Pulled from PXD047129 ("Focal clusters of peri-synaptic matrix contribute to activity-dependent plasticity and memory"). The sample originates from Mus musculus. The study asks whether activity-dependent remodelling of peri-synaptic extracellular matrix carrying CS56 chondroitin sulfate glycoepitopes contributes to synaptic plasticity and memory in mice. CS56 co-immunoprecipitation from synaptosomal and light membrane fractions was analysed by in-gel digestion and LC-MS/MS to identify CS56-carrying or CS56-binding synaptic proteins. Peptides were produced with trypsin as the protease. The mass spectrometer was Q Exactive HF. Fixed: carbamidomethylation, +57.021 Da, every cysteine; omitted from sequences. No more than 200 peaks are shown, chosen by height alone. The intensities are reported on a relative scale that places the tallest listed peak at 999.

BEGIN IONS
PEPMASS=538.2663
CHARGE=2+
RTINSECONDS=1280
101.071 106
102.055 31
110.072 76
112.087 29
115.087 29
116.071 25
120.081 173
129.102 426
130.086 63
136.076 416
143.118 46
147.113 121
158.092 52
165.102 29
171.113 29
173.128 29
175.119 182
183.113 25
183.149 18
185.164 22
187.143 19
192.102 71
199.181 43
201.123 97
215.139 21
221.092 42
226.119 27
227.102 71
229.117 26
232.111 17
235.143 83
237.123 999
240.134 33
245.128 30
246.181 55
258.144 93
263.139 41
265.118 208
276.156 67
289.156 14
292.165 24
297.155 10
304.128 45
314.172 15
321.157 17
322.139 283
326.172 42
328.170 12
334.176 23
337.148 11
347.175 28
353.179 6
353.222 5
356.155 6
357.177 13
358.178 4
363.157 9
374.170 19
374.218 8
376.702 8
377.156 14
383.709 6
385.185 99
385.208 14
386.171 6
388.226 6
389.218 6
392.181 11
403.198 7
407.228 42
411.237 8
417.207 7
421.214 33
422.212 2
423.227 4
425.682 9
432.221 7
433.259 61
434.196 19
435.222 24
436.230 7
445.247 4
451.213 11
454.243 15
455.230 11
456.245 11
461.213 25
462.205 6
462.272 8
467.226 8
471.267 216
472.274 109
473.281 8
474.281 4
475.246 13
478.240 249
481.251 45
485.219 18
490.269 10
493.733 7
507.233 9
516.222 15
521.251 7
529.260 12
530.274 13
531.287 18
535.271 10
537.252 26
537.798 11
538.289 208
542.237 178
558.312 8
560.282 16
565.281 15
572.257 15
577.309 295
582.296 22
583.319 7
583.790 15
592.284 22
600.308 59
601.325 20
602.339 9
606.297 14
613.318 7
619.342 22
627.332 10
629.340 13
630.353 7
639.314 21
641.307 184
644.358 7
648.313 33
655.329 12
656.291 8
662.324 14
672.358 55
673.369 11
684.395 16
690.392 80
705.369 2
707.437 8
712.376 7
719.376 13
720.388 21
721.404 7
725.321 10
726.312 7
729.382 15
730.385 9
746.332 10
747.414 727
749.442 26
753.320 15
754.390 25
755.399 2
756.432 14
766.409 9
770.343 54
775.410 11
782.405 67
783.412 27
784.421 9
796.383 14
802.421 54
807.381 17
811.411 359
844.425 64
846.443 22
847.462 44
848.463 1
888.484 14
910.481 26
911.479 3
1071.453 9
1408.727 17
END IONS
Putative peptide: TYGLVGYM[Oxidation]R
Assignment confidence: high
Calculated monoisotopic mass: 1074.5168 Da | Share of listed intensity explained: 50% | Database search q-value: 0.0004 | Source protein: NEDD8-activating enzyme E1 regulatory subunit (Nae1, Q8VBW6) | Protein's organism: Mus musculus | Precursor neutral mass: 1074.518 Da
Ions assigned:
y1: 175.119
y3: 485.219
y4: 542.237
y5: 641.307
y5^2: 321.157
y7: 811.411
b2: 265.118
b3: 322.139
b4: 435.222
y1-NH3: 158.092
y4-CH4SO: 478.240
y5-CH4SO: 577.309
y5-CH4SO^2: 289.156
y6-CH4SO: 690.392
y7-CH4SO: 747.414
y8-CH4SO: 910.481
b3-H2O: 304.128
a2: 237.123
a4: 407.228
prec-H2O^2: 529.260
internal YGL: 334.176
imm R-NH3: 112.087
imm Y: 136.076
y8-CH4SO isotope: 911.479
Probable co-eluting peptide: YKYFPEVK (2+, m/z 537.29): y1 147.113, y2 246.181, b2 292.165, b3 455.230, y4 472.274, y5 619.342, y6 782.405